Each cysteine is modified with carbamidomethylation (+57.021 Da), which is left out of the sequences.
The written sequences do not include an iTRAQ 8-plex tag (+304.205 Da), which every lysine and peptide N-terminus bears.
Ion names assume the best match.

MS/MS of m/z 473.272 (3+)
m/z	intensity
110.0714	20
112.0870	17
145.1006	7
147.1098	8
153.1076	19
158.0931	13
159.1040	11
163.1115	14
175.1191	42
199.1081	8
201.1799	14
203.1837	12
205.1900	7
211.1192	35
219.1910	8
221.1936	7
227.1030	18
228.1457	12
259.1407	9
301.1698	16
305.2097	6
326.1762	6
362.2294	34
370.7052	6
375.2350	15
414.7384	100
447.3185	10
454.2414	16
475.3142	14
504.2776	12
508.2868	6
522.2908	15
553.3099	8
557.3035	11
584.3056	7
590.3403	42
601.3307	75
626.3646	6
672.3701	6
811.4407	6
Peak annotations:
414.7384	y(7)(2+)
601.3307	y(5)
175.1191	y(1)
590.3403	b(3)
362.2294	b(1)
227.1030	internal PE
112.0870	immonium R-NH3
301.1698	y(5)(2+)
454.2414	internal ARPE
522.2908	b(7)(2+)
375.2350	y(3)
475.3142	b(2)
158.0931	y(1)-NH3
504.2776	y(4)
228.1457	internal AR
447.3185	a(2)
259.1407	y(2)-NH3
199.1081	internal PE-CO
584.3056	y(5)-NH3
370.7052	y(6)-NH3(2+)
811.4407	y(7)-NH3
Top hit: GLDARPEVTR (prob. 0.99)
Mods: only the fixed ones
Monoisotopic mass: 1416.7992 Da
Share of listed intensity explained: 70%
Bond coverage: 7 of 9
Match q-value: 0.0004
Neutral mass: 1416.794 Da

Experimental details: Sample origin: Capra hircus. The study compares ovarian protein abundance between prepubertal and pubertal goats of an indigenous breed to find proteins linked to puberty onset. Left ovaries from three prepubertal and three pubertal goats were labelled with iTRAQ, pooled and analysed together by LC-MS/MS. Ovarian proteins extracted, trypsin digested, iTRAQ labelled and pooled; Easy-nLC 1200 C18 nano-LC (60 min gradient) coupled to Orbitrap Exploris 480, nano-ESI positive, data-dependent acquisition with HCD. Sample details: strain: Anhui white goat; material: ovary; itraq mix: prepubertal and pubertal ovaries. Proteolytic enzyme: trypsin.